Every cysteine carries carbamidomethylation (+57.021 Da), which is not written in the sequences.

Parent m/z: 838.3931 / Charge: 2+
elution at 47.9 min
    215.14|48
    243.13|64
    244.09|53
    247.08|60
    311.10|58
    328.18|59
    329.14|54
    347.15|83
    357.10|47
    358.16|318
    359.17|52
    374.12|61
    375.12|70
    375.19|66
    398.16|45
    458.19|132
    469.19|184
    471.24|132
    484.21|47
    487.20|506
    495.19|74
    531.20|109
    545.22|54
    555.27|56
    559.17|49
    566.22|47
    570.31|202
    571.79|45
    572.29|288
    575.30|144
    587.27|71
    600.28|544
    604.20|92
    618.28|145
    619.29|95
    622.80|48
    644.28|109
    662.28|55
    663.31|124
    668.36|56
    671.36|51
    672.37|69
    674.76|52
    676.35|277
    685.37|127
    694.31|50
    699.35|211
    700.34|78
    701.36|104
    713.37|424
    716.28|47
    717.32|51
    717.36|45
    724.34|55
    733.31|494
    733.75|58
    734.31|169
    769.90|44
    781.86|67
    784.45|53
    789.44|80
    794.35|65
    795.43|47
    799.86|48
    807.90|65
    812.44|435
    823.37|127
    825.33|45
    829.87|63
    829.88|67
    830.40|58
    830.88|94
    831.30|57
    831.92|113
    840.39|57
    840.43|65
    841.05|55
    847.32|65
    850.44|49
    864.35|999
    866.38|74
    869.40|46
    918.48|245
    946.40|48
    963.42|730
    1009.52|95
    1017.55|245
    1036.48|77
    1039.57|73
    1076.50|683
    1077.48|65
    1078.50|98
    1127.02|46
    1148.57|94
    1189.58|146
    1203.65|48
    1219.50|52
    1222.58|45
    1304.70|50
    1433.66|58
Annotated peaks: 375.19 -> y3; 618.28 -> y5; 733.31 -> y6; 864.35 -> y7; 963.42 -> y8; 1076.50 -> y9; 1189.58 -> y10; 1433.66 -> y12; 781.86 -> y13^2; 243.13 -> b2; 358.16 -> b3; 487.20 -> b4; 600.28 -> b5; 713.37 -> b6; 812.44 -> b7; 716.28 -> y6-NH3; 847.32 -> y7-NH3; 946.40 -> y8-NH3; 469.19 -> b4-H2O; 215.14 -> a2; 572.29 -> a5; 685.37 -> a6; 829.88 -> prec-NH3^2; 244.09 -> int. DQ; 374.12 -> int. EDE; 471.24 -> int. DEIL
Possible peptides:
#1 LEDEILVMDDQNNK (prob. 0.99)
PTMs: none; Formula: C69H114N18O28S; Calculated mass: 1674.7771 Da; Intensity explained: 53%; Bond coverage: 10 of 13; Source protein: Myosin-11 (MYH11, P35749); Residues: 983-996; Organism: Homo sapiens

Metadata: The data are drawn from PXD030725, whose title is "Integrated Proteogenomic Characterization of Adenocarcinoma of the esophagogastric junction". In terms of species, the sample is from Homo sapiens. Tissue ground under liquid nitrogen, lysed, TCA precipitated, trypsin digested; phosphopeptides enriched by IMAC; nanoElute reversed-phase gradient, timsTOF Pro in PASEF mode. Experimental condition: material: esophagogastric junction tissue. Digestion protease: trypsin.